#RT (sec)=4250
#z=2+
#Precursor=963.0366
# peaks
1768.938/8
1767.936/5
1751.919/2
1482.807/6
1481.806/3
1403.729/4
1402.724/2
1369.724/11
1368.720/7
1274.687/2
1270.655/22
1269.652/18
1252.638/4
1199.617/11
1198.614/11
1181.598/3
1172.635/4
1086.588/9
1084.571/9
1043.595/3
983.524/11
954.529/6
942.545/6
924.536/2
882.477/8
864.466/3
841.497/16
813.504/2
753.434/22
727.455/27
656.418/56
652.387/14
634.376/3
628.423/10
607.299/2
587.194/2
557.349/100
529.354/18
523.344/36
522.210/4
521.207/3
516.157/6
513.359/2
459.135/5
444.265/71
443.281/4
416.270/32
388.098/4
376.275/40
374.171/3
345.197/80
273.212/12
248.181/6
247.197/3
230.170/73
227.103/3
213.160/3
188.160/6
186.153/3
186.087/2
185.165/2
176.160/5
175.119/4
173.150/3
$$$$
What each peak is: 376.275 [y(1)], 523.344 [y(2)], 652.387 [y(3)], 753.434 [y(4)], 882.477 [y(5)], 983.524 [y(6)], 1084.571 [y(7)], 1198.614 [y(8)], 1269.652 [y(9)], 1368.720 [y(10)], 1481.806 [y(11)], 345.197 [b(1)], 444.265 [b(2)], 557.349 [b(3)], 656.418 [b(4)], 727.455 [b(5)], 841.497 [b(6)], 942.545 [b(7)], 1043.595 [b(8)], 1172.635 [b(9)], 1402.724 [b(11)], 634.376 [y(3)-H2O], 864.466 [y(5)-H2O], 1181.598 [y(8)-NH3], 924.536 [b(7)-H2O], 416.270 [a(2)], 529.354 [a(3)], 628.423 [a(4)], 813.504 [a(6)], 954.529 [precursor-NH3++], 185.165 [internal VL-CO], 186.087 [internal AN], 213.160 [internal VL], 230.170 [tag ion], 1199.617 [y(8) iso1], 1270.655 [y(9) iso1], 1369.724 [y(10) iso1], 1403.729 [b(11) iso1]
Sequence: (tmt)-DVLVANTTETEFK(tmt)
Confidence: high
Close rivals: none found
Modifications: a TMT 6/10/11-plex tag on the N-terminus and a TMT 6/10/11-plex tag on K13
Elemental formula: C80[13C]8H143N17[15N]2O28
Calculated monoisotopic mass: 1924.0559 Da
Matched intensity: 86%
Bonds covered: 12 of 12
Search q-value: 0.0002
Source protein: BcDNA.GH08312 (Sap-r, Q9Y125)
Residues: 299-311
Protein's organism: Drosophila melanogaster
Observed mass: 1924.059 Da
Residues the ladder does not order: none

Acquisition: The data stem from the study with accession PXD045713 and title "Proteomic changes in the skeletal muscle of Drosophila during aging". Sampled organism(s): Drosophila melanogaster. The peptides come from proteins digested with trypsin. Data were collected with HCD fragmentation on Orbitrap Fusion.